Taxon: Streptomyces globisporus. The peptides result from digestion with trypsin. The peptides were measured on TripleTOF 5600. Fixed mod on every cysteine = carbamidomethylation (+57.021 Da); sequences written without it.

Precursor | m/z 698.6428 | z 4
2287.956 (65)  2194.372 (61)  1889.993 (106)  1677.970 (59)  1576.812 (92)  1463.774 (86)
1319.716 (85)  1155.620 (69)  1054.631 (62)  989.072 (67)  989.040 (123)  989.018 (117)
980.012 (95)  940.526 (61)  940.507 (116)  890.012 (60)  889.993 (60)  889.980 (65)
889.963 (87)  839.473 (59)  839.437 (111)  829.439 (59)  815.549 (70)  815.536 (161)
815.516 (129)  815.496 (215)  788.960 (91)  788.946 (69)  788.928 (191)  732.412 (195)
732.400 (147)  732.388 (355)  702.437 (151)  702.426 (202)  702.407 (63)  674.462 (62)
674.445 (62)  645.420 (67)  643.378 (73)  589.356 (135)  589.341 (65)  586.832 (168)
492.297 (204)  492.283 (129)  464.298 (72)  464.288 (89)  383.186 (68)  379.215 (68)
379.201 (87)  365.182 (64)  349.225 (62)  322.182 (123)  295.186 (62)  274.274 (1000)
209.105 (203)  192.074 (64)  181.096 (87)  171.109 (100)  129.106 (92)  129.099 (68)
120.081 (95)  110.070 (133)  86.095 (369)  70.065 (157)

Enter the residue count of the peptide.
It has 26 residues.

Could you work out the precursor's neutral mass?
The value is 2790.542 Da, the product of (m/z − 1.00728) and 4.

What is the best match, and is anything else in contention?
AHLGLPLLPTTTIGSFPQTTELRTAR
Assignment confidence: firm
Alternatives: n/a

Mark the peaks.
P immonium 70.065
L/I immonium 86.095
H immonium 110.070
F immonium 120.081
b2 209.105
b3 322.182
b4 379.215
a5 464.298
b5 492.297
y10^2 586.832
b6 589.341
b7 702.426
y13^2 732.388
y14^2 788.928
b8 815.516
y7-17 829.439
y15^2 839.437
y16^2 889.980
y17^2 940.507
y18-18^2 980.012
y18^2 989.018
y10-17 1155.620
y11 1319.716
y13 1463.774